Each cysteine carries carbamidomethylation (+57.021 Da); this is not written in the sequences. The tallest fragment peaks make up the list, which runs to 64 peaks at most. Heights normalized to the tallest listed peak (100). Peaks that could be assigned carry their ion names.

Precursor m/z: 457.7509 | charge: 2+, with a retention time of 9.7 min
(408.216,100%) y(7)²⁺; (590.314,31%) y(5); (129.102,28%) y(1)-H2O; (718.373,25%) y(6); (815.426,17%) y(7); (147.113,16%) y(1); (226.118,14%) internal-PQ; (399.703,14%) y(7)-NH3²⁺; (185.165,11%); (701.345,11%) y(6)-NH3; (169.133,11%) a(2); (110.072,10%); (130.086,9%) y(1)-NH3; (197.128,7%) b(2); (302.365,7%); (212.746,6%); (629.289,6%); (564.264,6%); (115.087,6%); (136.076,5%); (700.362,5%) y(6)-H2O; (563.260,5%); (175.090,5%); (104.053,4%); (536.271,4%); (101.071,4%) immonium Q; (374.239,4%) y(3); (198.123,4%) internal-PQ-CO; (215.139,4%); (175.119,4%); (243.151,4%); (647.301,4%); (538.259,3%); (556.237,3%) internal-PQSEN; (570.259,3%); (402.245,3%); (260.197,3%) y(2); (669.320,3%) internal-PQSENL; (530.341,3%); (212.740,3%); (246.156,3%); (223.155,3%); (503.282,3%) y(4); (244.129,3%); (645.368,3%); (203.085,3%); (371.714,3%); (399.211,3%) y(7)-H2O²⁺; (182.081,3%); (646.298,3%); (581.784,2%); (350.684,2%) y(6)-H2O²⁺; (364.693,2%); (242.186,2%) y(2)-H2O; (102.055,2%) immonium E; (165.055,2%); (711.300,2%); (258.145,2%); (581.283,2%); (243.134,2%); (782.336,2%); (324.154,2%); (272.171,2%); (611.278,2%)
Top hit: VPQSENLK (99%)
PTMs: none | Theoretical neutral mass: 913.4869 Da | Precursor error: +0.4 ppm | From protein: Protein HflK (hflK, Q5ZY88) | Residues: 341-348 | Taxon: Legionella pneumophila

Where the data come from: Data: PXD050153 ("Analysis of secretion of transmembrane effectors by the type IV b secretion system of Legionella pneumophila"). Taxon: Legionella pneumophila. Cleaved with trypsin. The instrument in this experiment was Q Exactive; ions were fragmented by HCD.